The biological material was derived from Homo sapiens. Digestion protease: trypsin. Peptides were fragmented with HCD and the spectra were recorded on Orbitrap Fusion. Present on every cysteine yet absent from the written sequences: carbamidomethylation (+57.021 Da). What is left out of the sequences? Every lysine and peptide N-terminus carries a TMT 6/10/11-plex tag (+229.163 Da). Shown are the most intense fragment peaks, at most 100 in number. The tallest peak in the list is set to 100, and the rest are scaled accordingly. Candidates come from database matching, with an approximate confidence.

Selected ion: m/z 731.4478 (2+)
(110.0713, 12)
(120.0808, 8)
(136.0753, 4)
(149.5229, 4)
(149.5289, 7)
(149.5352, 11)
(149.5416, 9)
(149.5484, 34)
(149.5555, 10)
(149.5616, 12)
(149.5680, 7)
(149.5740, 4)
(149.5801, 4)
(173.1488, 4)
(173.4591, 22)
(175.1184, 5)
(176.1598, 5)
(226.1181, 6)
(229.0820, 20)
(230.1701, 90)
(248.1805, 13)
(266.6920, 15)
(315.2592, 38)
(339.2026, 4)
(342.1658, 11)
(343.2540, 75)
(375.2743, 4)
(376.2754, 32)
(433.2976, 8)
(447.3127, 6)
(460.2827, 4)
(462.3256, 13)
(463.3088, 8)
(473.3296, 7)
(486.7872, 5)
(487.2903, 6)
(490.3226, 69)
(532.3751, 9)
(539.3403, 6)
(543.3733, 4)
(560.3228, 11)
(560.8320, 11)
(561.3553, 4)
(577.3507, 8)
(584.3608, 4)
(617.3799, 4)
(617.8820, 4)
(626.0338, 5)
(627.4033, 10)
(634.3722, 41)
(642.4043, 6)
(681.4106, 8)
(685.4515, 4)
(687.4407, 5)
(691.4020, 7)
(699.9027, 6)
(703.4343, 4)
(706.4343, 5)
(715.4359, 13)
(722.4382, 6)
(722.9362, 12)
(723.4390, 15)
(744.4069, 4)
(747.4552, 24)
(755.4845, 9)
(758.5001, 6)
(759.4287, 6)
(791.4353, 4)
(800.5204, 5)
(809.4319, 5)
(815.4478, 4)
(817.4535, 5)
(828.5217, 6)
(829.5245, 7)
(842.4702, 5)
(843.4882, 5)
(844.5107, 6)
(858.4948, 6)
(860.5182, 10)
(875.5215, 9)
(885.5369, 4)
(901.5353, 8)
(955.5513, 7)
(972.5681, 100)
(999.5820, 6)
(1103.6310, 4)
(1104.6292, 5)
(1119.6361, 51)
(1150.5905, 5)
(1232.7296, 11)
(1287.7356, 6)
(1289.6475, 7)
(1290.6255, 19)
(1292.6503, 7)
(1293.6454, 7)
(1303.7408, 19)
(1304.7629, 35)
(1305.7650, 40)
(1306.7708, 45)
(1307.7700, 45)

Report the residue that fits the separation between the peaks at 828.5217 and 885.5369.
The distance between the peaks is 57.0152, which fits the residue mass of glycine (G), 57.0215.

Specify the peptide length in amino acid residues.
Number of residues: 9.

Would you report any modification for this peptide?
No, none.

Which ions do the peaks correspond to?
376.2754 → y1
463.3088 → y2
577.3507 → y3
634.3722 → y4
747.4552 → y5
875.5215 → y6
972.5681 → y7
486.7872 → y7 2+
1119.6361 → y8
560.3228 → y8 2+
343.2540 → b1
490.3226 → b2
715.4359 → b4
828.5217 → b5
885.5369 → b6
999.5820 → b7
858.4948 → y6-NH3
315.2592 → a1
462.3256 → a2
687.4407 → a4
800.5204 → a5
722.4382 → precursor-H2O 2+
722.9362 → precursor-NH3 2+
226.1181 → int(PQ)
339.2026 → int(PQL)
120.0808 → immonium F
230.1701 → intact tag
487.2903 → y7 2+ M+1
723.4390 → precursor-NH3 2+ M+1

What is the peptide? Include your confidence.
* IFPQLGNSK, 0.99

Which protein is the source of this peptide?
Testis-specific expressed protein 55 (TEX55, Q96M34), residues 373 to 381.

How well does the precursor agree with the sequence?
By calculation the m/z is 731.4451, which means an error of +3.7 ppm.